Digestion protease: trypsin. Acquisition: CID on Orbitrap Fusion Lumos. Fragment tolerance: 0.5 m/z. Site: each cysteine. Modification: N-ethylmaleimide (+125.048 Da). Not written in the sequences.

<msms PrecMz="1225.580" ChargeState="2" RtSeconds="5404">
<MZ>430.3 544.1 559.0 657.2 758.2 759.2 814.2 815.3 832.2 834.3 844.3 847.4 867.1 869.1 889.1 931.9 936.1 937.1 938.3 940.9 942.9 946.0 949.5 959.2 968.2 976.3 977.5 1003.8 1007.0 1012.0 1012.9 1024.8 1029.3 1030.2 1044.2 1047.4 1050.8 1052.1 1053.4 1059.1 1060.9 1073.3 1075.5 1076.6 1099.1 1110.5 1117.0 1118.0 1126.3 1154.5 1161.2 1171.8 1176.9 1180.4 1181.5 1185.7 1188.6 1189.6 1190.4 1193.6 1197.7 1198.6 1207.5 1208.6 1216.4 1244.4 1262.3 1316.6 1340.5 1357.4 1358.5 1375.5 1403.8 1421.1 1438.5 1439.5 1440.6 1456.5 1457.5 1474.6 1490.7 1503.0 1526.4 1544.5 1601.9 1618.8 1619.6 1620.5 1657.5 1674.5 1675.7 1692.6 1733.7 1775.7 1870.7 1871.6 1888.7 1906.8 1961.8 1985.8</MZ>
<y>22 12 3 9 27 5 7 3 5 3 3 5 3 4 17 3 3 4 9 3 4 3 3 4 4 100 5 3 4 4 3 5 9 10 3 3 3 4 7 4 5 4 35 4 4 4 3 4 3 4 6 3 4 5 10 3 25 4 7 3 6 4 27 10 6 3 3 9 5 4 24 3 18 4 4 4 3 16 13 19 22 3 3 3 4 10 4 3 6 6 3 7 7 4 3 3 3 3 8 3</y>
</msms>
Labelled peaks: 430.3 y4 | 544.1 y5 | 657.2 y6 | 758.2 y7 | 889.1 y8 | 976.3 y9 | 1075.5 y10 | 1188.6 y11 | 1316.6 y12 | 1403.8 y13 | 1490.7 y14 | 1618.8 y15 | 1733.7 y16 | 1961.8 y17 | 832.2 b7 | 1047.4 b9 | 1262.3 b11 | 1375.5 b12 | 1474.6 b13 | 1692.6 b15 | 1906.8 b17 | 814.2 b7-H2O | 1029.3 b9-H2O | 1030.2 b9-NH3 | 1244.4 b11-H2O | 1357.4 b12-H2O | 1358.5 b12-NH3 | 1456.5 b13-H2O | 1544.5 b14-NH3 | 1674.5 b15-H2O | 1775.7 b16-H2O | 1888.7 b17-H2O | 759.2 y7 isotope | 1076.6 y10 isotope | 1189.6 y11 isotope | 1619.6 y15 isotope
Assignment: QSSVSCDQSSQLVSMTLNPVSK 0.99
Elemental formula: C100H168N28O39S2; Calculated monoisotopic mass: 2449.1465 Da; Intensity explained: 62%; Bond coverage: 14 of 21; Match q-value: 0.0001; Protein: Polymeric immunoglobulin receptor (Pigr, O70570); Location: 517-538; Species: Mus musculus